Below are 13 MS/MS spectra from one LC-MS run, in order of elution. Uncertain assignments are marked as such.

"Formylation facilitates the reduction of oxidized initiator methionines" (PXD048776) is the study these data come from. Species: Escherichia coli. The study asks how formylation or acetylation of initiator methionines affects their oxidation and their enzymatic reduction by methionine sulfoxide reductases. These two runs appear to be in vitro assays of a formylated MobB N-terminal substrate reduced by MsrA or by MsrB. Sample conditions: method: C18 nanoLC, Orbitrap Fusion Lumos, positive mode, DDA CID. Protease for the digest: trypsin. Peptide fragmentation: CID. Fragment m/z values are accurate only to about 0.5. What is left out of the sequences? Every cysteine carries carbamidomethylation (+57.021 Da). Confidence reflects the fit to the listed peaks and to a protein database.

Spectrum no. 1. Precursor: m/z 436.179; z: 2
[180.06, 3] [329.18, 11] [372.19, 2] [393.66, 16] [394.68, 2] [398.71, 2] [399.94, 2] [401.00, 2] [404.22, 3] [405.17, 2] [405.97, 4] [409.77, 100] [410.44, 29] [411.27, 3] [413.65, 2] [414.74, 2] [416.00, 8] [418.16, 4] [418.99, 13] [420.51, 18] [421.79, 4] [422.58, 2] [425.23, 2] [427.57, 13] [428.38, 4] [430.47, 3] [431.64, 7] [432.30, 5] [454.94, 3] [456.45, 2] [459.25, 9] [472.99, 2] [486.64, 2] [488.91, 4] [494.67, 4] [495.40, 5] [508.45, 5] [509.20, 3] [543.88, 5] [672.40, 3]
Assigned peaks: no ion series assigned
ID: no reliable match

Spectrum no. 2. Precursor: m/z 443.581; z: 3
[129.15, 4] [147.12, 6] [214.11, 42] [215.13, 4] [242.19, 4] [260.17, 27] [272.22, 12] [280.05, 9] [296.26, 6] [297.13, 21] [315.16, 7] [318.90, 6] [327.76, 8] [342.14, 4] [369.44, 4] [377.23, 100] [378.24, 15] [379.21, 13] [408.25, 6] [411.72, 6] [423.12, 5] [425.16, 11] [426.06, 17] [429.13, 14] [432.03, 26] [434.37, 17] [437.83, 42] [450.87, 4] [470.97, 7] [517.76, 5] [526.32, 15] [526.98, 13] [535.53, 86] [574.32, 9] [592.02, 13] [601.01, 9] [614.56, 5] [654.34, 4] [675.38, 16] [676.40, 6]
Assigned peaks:
147.12  y1+
260.17  y2+
574.32  y5+
675.38  y6+
450.87  y8++
614.56  y11++
315.16  b3+
429.13  b4+
654.34  b6+
327.76  b6++
470.97  b9++
535.53  b10++
592.02  b11++
129.15  y1-H2O+
242.19  y2-H2O+
297.13  b3-H2O+
526.32  b5+ or b10-H2O++
437.83  precursor-H2O+++
676.40  y6+ isotope
ID: TGRNPQTGKEIK 99%
Modifications: none | Calculated monoisotopic mass: 1327.7208 Da | Share of listed intensity explained: 47% | Taxon: Escherichia coli

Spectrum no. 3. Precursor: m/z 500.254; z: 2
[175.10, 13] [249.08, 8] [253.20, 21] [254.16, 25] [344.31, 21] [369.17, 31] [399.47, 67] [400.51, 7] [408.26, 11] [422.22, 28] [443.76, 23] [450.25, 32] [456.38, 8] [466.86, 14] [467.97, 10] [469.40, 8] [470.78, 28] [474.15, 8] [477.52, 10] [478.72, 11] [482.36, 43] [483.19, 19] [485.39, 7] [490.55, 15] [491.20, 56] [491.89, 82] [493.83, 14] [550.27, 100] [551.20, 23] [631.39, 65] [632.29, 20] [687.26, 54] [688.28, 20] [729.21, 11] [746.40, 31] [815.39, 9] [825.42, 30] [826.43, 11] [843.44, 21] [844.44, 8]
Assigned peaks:
175.10  y1+
550.27  y4+
687.26  y5+
344.31  y5++
815.39  y6+
408.26  y6++
443.76  y7++
450.25  b4+
825.42  b7+
491.20  precursor-H2O++
551.20  y4+ isotope
688.28  y5+ isotope
826.43  b7+ isotope
ID: LAQHPYDR 99%
Modifications: none | Calculated monoisotopic mass: 998.4934 Da | Share of listed intensity explained: 39% | Taxon: Escherichia coli

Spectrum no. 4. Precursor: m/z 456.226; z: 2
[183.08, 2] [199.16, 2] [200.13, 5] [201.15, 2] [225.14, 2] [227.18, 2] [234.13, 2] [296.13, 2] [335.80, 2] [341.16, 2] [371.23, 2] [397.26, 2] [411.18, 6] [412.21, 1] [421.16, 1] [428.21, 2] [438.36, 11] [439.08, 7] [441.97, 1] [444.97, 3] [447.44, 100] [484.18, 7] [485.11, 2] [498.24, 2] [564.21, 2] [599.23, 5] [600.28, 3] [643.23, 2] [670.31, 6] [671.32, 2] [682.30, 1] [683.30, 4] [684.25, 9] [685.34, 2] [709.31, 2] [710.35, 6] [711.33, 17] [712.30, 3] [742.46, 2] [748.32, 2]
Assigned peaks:
397.26  y3+
484.18  y4+
599.23  y5+
670.31  y6+
296.13  b3-NH3+
411.18  b4-NH3+
748.32  b7-NH3+
447.44  precursor-H2O++
412.21  b4-NH3+ isotope
485.11  y4+ isotope
671.32  y6+ isotope
ID: QLADSYSK 90%
Modifications: none | Calculated monoisotopic mass: 910.4396 Da | Share of listed intensity explained: 57% | Taxon: Escherichia coli

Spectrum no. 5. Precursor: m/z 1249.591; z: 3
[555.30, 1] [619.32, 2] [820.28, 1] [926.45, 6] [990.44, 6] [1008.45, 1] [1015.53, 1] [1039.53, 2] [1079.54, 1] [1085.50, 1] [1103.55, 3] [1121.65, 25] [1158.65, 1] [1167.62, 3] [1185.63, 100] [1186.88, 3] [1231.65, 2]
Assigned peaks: no ion series assigned
ID: none found

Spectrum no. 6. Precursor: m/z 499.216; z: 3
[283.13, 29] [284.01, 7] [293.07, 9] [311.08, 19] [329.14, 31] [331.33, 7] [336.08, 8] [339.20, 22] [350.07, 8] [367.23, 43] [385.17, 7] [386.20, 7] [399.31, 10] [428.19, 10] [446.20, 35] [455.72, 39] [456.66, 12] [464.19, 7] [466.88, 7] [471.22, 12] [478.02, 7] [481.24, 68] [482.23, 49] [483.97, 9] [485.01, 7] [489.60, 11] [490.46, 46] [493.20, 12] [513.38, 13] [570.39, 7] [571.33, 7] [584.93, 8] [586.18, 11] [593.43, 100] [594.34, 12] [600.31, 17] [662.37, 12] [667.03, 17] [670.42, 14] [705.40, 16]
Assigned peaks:
455.72  y8++
513.38  y9++
593.43  y10++
667.03  y11++
311.08  b2+
471.22  b3+
586.18  b4+
293.07  b2-H2O+
283.13  a2+
ID: YFCDPVM(ox)GHPEK 90%
Modifications: oxidation on M7 | Calculated monoisotopic mass: 1494.6272 Da | Share of listed intensity explained: 32% | Taxon: Escherichia coli

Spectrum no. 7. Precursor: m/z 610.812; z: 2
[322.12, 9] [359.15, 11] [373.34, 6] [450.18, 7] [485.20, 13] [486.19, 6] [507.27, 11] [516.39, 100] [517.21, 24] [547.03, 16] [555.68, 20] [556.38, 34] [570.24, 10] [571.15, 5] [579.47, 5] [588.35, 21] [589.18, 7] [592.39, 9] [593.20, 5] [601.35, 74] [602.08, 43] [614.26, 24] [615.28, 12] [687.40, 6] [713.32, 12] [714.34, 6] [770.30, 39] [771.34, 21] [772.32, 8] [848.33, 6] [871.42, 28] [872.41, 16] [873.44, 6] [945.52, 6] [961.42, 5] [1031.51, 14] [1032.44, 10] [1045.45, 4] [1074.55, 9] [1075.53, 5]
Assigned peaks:
373.34  y3+
687.40  y7+
945.52  y9+
547.03  y10++
848.33  b9+
961.42  b10+
1074.55  b11+
601.35  precursor-H2O++
ID: GAM(ox)EESGAVLIK 75%; else something else 25%

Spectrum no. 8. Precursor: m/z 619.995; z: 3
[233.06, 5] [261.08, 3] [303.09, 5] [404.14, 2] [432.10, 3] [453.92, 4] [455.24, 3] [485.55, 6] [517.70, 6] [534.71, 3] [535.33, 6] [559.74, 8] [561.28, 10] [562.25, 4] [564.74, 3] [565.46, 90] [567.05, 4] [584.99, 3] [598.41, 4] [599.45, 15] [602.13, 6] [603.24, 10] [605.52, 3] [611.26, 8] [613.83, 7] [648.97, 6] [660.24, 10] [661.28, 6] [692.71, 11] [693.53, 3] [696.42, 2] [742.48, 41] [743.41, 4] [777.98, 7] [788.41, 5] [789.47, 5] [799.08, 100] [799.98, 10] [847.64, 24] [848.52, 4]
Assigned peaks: no ion series assigned
ID: no peptide assigned

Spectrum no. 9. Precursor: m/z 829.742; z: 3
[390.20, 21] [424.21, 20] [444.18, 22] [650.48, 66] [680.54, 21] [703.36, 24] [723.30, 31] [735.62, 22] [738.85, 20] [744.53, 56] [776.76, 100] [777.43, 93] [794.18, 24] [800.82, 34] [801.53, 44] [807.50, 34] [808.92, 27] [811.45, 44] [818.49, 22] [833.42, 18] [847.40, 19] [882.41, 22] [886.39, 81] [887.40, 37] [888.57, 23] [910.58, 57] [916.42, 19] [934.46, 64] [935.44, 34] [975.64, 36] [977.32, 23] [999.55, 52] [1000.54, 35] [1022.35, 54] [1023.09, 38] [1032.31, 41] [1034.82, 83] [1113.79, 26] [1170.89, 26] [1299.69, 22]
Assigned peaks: no ion series assigned
ID: unknown

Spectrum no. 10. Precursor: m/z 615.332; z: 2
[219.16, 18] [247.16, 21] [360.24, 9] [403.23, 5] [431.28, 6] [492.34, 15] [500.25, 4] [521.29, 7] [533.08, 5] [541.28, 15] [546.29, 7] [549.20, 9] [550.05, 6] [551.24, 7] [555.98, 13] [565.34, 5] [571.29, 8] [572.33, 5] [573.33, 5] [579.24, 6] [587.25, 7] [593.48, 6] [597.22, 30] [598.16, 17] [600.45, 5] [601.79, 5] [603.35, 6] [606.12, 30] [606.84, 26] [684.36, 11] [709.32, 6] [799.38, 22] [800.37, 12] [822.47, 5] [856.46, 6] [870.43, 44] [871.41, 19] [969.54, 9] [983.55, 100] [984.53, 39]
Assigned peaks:
521.29  y4+
684.36  y5+
799.38  y6+
870.43  y7+
983.55  y8+
492.34  y8++
247.16  b2+
360.24  b3+
431.28  b4+
546.29  b5+
709.32  b6+
856.46  b7+
969.54  b8+
219.16  a2+
403.23  a4+
606.12  precursor-H2O++
800.37  y6+ isotope
871.41  y7+ isotope
984.53  y8+ isotope
ID: FVIADYFINK 99%
Modifications: none | Calculated monoisotopic mass: 1228.6492 Da | Share of listed intensity explained: 66% | Taxon: Escherichia coli

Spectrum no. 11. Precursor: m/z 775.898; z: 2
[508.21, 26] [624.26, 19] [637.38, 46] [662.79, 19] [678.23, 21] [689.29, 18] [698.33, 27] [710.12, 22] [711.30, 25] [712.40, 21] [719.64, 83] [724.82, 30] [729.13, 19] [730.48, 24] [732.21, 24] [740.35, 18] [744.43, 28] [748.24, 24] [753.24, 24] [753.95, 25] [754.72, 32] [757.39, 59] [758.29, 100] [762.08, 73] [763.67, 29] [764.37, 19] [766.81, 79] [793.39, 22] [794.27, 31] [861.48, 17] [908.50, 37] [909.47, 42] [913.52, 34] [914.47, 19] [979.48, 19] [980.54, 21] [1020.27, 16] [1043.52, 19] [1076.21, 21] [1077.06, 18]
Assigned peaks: no ion series assigned
ID: unknown

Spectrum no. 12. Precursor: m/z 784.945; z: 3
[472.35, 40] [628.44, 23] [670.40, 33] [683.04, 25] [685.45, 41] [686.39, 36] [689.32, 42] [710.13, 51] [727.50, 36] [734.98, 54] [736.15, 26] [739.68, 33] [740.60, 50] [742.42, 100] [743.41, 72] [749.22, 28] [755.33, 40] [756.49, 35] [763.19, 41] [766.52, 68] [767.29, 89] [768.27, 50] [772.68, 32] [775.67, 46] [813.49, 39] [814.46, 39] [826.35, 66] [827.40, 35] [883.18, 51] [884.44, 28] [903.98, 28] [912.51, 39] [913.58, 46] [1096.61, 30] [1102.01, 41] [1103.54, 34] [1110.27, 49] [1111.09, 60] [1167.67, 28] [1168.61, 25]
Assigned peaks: no ion series assigned
ID: unassigned

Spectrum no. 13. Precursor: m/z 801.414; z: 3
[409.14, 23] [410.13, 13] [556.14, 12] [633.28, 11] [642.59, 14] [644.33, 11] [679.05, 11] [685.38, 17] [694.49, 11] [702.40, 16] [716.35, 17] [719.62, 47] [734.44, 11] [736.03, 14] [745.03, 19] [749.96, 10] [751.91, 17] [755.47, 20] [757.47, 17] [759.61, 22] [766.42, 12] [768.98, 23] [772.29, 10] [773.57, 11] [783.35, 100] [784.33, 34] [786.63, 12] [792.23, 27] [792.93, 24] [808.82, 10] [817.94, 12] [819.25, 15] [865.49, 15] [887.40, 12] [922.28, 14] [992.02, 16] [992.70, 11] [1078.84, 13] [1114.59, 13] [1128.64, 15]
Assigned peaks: no ion series assigned
ID: unknown